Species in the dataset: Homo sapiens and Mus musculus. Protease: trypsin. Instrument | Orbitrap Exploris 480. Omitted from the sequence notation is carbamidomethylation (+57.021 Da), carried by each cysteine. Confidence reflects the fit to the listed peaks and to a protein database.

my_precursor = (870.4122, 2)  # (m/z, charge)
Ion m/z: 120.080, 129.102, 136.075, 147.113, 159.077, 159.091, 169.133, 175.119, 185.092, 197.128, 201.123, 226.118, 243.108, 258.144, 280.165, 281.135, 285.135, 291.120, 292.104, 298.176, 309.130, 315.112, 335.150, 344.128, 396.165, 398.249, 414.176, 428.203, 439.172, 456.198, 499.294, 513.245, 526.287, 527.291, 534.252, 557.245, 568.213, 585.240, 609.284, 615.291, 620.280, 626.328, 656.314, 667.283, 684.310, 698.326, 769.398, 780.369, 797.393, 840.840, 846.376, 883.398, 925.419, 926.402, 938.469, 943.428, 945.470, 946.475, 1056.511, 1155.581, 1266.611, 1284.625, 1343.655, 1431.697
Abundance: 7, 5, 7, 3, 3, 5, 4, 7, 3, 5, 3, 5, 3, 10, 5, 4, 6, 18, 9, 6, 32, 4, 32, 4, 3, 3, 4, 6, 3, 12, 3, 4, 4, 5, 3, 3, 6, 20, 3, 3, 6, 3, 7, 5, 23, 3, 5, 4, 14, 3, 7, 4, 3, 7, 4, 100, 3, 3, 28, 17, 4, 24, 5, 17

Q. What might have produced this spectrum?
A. GNHFEVLPPELGDCR (confident)

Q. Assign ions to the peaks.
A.
Imm-F: 120.080
y1: 175.119
a3: 281.135
int. HF: 285.135
b3-18: 291.120
b3-17: 292.104
b3: 309.130
y2: 335.150
int. HFE-18: 396.165
int. HFE: 414.176
a4: 428.203
b4-17: 439.172
b4: 456.198
int. HFEV: 513.245
a5: 557.245
b5-17: 568.213
b5: 585.240
int. PPELGD: 609.284
y5: 620.280
a6: 656.314
b6-17: 667.283
b6: 684.310
a7: 769.398
b7-17: 780.369
b7: 797.393
y7: 846.376
y8-18: 925.419
y8-17: 926.402
y8: 943.428
y9: 1056.511
y10: 1155.581
y11-18: 1266.611
y11: 1284.625
y12: 1431.697

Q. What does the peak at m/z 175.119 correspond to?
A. Peak at m/z 175.119, assigned y1: the last residue (R), charge 1+.

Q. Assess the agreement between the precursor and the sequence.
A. theoretical_mz=870.4121; error=+0.1 ppm.

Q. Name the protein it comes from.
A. Volume-regulated anion channel subunit LRRC8C (Lrrc8c, Q8R502, Mus musculus), residues 761 to 775.